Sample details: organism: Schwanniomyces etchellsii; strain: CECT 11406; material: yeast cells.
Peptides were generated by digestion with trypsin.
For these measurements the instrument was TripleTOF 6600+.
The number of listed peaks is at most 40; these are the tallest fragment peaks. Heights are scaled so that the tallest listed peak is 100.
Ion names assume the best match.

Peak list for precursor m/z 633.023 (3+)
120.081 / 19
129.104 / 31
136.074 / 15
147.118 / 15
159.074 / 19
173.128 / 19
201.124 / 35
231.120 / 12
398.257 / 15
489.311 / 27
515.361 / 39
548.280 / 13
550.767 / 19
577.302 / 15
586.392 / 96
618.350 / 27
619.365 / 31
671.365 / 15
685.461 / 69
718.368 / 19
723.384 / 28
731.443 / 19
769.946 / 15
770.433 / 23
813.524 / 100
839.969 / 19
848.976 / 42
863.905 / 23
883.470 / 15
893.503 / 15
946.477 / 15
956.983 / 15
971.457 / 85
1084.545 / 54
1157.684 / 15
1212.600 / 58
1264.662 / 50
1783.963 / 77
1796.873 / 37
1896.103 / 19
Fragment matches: 813.524 [y8], 586.392 [y6], 971.457 [b10], 1783.963 [y18], 685.461 [y7], 1212.600 [b12], 1084.545 [b11], 848.976 [y17++], 515.361 [y5], 201.124 [b2], 129.104 [y1-H2O], 173.128 [a2], 120.081 [Imm-F], 718.368 [b15-H2O++], 839.969 [y17-H2O++], 769.946 [y15++], 1157.684 [y12]
Peptide call: ISGTPHFSSGIQVAALALK
P(correct): 0.99
Could also be: -
Modified residues: none
Matched intensity: 62%
Bond coverage: 9 of 18
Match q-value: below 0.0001
Order taken from the database: G3-T4, P5-F7, S8-G10, A15-K19